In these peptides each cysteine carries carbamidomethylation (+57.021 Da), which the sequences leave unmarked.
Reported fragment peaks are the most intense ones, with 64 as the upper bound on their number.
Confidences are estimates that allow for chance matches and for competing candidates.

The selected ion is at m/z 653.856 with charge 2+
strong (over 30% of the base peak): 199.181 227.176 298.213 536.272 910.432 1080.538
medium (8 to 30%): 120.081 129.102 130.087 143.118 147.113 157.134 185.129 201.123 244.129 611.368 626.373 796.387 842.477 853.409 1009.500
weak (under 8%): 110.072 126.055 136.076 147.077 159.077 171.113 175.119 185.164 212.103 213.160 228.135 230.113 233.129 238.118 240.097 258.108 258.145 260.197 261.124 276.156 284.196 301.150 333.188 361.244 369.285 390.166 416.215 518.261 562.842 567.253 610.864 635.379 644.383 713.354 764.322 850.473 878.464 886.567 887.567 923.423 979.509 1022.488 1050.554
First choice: LIAVGGPYPYEK
ID confidence: secure, 99%
Modified residues: none | Molecular formula: C63H95N13O17 | Monoisotopic mass: 1305.6969 Da | Protein's organism: Burkholderia thailandensis | Measured neutral mass: 1305.697 Da | Residues whose order the peaks leave open: P7-Y8, P9-Y10
Marked peaks:
147.113  y1
276.156  y2
536.272  y4
796.387  y6
853.409  y7
910.432  y8
1009.500  y9
1080.538  y10
227.176  b2
298.213  b3
129.102  y1-H2O
130.087  y1-NH3
258.145  y2-H2O
518.261  y4-H2O
199.181  a2
143.118  AV-CO internal
157.134  IA-CO internal
171.113  AV internal
185.129  IA internal
212.103  GGP internal
228.135  AVG internal
233.129  PY-CO internal
261.124  PY internal
284.196  IAV internal
390.166  PYE internal
136.076  immonium Y

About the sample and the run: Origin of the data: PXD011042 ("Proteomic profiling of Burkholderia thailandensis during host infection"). Organisms in this study: Homo sapiens and Burkholderia thailandensis. Click reaction with biotin-alkyne and streptavidin enrichment; short SDS-PAGE lane cut into 10 bands, in-gel trypsin digestion; nanoLC C18 coupled to Q Exactive, data-dependent top-15, label-free spectral counting. Conditions of this sample: extract: total lysate (input); fraction: gel band 10. The enzyme used for digestion was trypsin. The experiment used Q Exactive as its mass spectrometer.